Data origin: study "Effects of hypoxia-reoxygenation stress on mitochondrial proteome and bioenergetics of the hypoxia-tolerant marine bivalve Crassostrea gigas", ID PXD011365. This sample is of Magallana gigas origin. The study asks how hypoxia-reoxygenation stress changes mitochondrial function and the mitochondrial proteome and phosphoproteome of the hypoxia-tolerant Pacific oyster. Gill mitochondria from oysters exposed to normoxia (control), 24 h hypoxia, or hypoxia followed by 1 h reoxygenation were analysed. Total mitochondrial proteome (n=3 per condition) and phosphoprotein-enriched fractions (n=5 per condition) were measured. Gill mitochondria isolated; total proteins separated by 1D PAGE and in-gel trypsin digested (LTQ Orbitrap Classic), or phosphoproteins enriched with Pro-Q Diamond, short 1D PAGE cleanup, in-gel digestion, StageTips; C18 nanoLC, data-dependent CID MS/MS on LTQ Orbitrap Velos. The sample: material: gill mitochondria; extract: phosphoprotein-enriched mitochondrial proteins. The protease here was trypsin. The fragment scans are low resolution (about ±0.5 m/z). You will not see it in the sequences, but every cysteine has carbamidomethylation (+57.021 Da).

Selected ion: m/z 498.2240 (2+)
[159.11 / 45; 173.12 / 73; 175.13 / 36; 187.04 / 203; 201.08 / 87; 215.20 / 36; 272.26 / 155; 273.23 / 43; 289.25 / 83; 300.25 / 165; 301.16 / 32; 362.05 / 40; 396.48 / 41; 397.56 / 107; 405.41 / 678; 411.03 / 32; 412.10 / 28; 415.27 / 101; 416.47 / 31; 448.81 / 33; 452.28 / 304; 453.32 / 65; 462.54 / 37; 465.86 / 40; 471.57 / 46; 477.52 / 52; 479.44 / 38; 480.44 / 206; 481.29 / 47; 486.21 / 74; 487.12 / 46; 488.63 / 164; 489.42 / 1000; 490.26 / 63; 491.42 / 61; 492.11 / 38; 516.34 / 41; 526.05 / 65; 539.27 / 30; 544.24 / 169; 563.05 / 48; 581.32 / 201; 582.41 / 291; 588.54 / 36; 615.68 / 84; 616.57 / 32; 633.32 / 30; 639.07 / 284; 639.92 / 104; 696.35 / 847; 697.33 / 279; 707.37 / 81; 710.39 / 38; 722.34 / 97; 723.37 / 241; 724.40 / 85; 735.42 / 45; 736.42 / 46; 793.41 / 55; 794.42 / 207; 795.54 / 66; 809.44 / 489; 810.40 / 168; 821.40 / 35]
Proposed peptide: GEIDEYNR, probability 99%
Modified residues: none
Calculated mass: 994.4356 Da
Precursor error: -2.1 ppm
Bond coverage: 6 of 7
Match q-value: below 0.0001
Measured neutral mass: 994.433 Da
Order not shown by the fragments: G1-E2
Annotation: 175.13 is y1; 289.25 is y2; 452.28 is y3; 581.32 is y4; 696.35 is y5; 809.44 is y6; 405.41 is y6^2+; 187.04 is b2; 300.25 is b3; 415.27 is b4; 544.24 is b5; 707.37 is b6; 821.40 is b7; 159.11 is a2; 793.41 is a7; 272.26 is a3 or y2-NH3; 489.42 is prec-H2O^2+; 453.32 is y3 isotope; 697.33 is y5 isotope; 810.40 is y6 isotope